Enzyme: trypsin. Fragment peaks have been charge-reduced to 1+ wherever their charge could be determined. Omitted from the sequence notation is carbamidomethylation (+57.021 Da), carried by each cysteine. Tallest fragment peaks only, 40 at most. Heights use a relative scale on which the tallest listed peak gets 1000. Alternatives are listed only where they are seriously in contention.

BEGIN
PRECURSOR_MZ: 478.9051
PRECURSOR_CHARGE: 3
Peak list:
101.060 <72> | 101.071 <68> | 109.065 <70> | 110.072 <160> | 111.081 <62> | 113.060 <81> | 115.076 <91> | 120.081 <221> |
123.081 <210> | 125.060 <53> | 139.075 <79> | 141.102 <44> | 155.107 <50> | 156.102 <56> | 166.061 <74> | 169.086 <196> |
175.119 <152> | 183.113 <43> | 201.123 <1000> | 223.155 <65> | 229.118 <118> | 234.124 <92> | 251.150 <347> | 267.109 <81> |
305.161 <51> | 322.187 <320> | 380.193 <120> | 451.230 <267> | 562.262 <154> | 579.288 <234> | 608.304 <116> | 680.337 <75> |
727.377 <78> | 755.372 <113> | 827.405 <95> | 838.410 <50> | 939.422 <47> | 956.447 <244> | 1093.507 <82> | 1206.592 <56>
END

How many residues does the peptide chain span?
The peptide has 11 residues.

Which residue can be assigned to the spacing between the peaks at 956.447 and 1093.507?
Between the peaks lies a gap of 137.060, matching histidine (H), for which the residue mass is 137.059.

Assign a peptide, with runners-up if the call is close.
DILHEFTQEFR
Confidence in the match: secure, 99%

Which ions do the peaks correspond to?
imm. Q 101.071 | imm. H 110.072 | imm. F 120.081 | y1 175.119 | a2 201.123 | internal LH-28 223.155 | b2 229.118 | internal LH 251.150 | internal HE 267.109 | y2-17 305.161 | y2 322.187 | internal LHE 380.193 | y3 451.230 | y4-17 562.262 | y4 579.288 | b5 608.304 | y5 680.337 | a6 727.377 | b6 755.372 | y6 827.405 | b7-18 838.410 | y7-17 939.422 | y7 956.447 | y8 1093.507 | y9 1206.592

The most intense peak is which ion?
m/z: 201.123 | Ion: a2 | Description: the first 2 residues (DI), charge 1+, minus CO

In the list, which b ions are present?
b2, b5 and b6.

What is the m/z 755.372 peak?
You are looking at b6 at m/z 755.372, which corresponds to the first 6 residues (DILHEF), charge 1+.